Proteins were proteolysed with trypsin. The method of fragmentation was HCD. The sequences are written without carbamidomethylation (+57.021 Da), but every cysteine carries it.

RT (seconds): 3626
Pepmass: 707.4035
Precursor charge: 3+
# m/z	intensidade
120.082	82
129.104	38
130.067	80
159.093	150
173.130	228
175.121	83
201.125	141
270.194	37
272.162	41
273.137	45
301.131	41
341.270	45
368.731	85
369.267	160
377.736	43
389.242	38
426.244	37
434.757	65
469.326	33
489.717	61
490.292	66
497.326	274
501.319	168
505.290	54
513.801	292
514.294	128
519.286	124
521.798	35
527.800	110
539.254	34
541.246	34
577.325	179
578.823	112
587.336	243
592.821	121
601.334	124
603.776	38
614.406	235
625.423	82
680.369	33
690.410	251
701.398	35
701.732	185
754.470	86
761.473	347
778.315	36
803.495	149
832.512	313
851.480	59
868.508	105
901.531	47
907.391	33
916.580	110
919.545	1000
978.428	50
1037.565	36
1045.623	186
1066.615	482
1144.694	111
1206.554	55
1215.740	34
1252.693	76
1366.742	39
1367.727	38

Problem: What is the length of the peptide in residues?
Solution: It contains 17 residues.

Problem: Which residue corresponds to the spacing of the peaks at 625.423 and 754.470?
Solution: The peaks are 129.047 apart, matching glutamate (E) with residue mass 129.043.

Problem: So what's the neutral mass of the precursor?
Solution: 2119.189 Da, from (m/z − 1.00728) × 3.

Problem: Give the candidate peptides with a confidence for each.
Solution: RIVQKENWFSAFLNVLR (confidence 99%)

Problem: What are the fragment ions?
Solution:
- 120.082: imm F
- 159.093: imm W
- 175.121: y1
- 270.194: b2
- 273.137: internal-NW-28
- 301.131: internal-NW
- 341.270: a3
- 368.731: b6-18^2
- 369.267: b3
- 377.736: b6^2
- 426.244: b7-17^2
- 434.757: b7^2
- 469.326: a4
- 497.326: b4
- 501.319: y4
- 519.286: b8-17^2
- 527.800: b8^2
- 592.821: b9-17^2
- 601.334: b9^2
- 614.406: y5
- 625.423: b5
- 680.369: b11^2
- 701.398: precursor-18^3
- 701.732: precursor-17^3
- 754.470: b6
- 761.473: y6
- 832.512: y7
- 851.480: b7-17
- 868.508: b7
- 901.531: y8-18
- 919.545: y8
- 1037.565: b8-17
- 1066.615: y9
- 1252.693: y10
- 1366.742: y11

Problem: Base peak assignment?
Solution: m/z 919.545 is identified as y8, representing the last 8 residues (SAFLNVLR), charge 1+.

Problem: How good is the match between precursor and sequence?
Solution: +9.2 ppm, based on a calculated m/z of 707.3970.

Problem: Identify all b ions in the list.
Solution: b2, b3, b4, b5, b6, b7, b8, b9 and b11.